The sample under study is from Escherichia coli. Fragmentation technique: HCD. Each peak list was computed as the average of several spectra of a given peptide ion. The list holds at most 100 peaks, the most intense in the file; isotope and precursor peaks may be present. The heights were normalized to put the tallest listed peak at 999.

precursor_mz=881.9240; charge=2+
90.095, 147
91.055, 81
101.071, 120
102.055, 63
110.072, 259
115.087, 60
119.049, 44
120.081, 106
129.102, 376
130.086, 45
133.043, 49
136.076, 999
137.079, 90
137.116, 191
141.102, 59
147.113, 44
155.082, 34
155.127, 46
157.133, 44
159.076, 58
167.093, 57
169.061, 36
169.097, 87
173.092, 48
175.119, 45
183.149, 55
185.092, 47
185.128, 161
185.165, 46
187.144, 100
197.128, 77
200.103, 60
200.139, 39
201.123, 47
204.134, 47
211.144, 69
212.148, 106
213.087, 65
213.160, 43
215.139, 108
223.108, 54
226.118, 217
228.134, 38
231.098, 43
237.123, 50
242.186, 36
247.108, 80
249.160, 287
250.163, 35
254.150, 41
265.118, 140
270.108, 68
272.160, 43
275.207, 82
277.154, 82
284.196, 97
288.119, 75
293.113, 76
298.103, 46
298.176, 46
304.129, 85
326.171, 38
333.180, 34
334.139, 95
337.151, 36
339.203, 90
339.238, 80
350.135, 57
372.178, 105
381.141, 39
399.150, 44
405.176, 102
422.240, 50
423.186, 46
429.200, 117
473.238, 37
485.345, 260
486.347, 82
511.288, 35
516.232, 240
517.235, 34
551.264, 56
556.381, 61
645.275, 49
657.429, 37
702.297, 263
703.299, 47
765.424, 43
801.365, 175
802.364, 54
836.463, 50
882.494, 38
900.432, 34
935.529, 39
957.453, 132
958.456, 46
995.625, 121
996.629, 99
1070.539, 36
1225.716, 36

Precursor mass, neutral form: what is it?
The calculation (m/z − 1.00728) × 2 returns 1761.833 Da.

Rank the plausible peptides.
LYEGETLGVVGESGC[+57.0215]GK[+8.0142]
Estimated confidence: 99%

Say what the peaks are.
102.055,imm. E
133.043,imm. C(cam)
136.076,imm. Y
137.079,imm. Y M+1
137.116,y(1)-18
155.127,y(1)
212.148,y(2)
249.160,a(2)
250.163,a(2) M+1
254.150,int. TLG-18
270.108,int. GET-18
272.160,int. TLG
277.154,b(2)
288.119,int. GET
350.135,int. YEG
372.178,y(3)
429.200,y(4)
516.232,y(5)
517.235,y(5) M+1
645.275,y(6)
702.297,y(7)
703.299,y(7) M+1
801.365,y(8)
802.364,y(8) M+1
900.432,y(9)
957.453,y(10)
958.456,y(10) M+1
1070.539,y(11)

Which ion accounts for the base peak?
The ion at m/z 136.076 is imm. Y, corresponding to the immonium ion of tyrosine.